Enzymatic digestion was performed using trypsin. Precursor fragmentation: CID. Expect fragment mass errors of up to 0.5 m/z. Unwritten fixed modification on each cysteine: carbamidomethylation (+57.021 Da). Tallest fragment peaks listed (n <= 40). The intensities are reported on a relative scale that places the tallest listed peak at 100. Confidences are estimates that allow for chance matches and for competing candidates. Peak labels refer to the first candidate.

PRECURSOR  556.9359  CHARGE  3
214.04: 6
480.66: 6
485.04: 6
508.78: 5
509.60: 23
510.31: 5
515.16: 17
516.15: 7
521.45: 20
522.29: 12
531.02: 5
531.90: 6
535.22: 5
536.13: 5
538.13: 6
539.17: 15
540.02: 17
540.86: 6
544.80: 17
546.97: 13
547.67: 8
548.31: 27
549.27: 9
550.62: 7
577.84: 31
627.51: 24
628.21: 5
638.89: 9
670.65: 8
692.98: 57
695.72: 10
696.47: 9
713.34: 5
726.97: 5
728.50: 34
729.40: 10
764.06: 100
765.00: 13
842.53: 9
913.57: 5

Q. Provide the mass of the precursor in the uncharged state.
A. Applying (m/z − 1.00728) × 3 yields 1667.786 Da.

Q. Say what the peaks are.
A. 214.04 b3, 480.66 y7++, 509.60 y13+++, 515.16 b6, 516.15 b6 isotope, 548.31 y4, 577.84 y9++, 627.51 y10++, 692.98 y11++, 728.50 y12++, 764.06 y13++

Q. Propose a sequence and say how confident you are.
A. AAAAMVGHPEWEFPR
Reliability: 99%

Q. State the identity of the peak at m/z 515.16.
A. m/z 515.16 corresponds to b6, i.e. the first 6 residues (AAAAMV), charge 1+.

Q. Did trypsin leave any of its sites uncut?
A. No site was missed.